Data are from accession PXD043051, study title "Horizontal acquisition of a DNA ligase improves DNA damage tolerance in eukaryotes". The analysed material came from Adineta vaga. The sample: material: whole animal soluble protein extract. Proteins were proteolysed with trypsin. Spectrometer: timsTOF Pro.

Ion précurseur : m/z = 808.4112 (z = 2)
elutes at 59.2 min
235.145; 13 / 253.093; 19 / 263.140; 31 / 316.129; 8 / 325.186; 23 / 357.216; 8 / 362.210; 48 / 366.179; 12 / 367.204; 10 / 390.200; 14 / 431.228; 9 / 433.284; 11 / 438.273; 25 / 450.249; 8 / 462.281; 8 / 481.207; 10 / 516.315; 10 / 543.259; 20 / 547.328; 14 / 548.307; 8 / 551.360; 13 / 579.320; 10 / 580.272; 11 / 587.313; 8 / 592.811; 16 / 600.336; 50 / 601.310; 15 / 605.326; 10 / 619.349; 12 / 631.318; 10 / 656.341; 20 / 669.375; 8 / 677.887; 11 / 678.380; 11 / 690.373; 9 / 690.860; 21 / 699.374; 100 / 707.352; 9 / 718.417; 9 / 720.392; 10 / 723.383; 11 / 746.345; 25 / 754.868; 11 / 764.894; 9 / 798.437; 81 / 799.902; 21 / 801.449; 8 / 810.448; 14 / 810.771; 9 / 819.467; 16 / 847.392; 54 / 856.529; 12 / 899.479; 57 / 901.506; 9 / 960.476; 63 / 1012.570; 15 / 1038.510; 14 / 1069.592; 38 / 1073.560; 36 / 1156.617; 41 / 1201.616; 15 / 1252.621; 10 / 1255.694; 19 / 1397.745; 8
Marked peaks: -
Suggested sequence: not identified